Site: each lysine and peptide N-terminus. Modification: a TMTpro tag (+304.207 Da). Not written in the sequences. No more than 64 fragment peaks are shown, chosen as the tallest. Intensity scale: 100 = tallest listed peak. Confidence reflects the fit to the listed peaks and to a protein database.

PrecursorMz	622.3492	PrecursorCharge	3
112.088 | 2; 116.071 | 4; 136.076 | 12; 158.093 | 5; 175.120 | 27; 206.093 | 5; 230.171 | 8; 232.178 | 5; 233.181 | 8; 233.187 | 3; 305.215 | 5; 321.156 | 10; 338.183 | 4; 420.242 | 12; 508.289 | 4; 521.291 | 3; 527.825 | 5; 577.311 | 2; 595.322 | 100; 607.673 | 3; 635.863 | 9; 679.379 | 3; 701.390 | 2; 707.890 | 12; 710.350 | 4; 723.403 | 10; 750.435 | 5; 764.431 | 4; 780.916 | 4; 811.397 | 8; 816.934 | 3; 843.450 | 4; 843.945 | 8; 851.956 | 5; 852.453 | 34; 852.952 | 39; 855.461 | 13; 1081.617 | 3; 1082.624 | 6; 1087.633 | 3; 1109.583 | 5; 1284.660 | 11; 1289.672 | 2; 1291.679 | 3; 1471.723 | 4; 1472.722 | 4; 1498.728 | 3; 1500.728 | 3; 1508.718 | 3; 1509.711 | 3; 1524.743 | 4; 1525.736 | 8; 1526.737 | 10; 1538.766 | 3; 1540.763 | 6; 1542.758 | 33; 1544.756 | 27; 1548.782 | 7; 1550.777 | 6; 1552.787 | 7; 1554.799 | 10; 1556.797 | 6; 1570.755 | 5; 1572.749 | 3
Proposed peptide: DTTKTDSGLYR
Assignment confidence: confident
Next best: nothing close
PTMs: only the fixed ones; Chemical formula: C68[13C]14H135N17[15N]4O27; Monoisotopic mass: 1864.0187 Da; Mass error: +3.8 ppm; Matched intensity: 42%; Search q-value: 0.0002; From protein: Titin (Ttn, A2ASS6); Residues: 9404-9414; Protein's organism: Mus musculus; Measured neutral mass: 1864.026 Da; Order not fixed by the main ion series: T3-K4
Explained peaks:
112.09 → R-NH3 immonium
136.08 → Y immonium
158.09 → y1-NH3
175.12 → y1
305.22 → cleaved tag
321.16 → y2-NH3
338.18 → y2
420.24 → b1
508.29 → y4
521.29 → b2
527.83 → b4^2
577.31 → y5-H2O
595.32 → y5
635.86 → b6^2
679.38 → b7^2
707.89 → b8^2
710.35 → y6
723.40 → y10^2
750.44 → internal-TKTD
764.43 → b9^2
811.40 → y7

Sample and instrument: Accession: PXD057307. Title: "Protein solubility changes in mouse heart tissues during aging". The sample originates from Mus musculus. Conditions of this sample: material: heart tissue; fraction: 31. Digestion enzyme: trypsin. Instrument used: Q Exactive HF. Fragmentation used: HCD.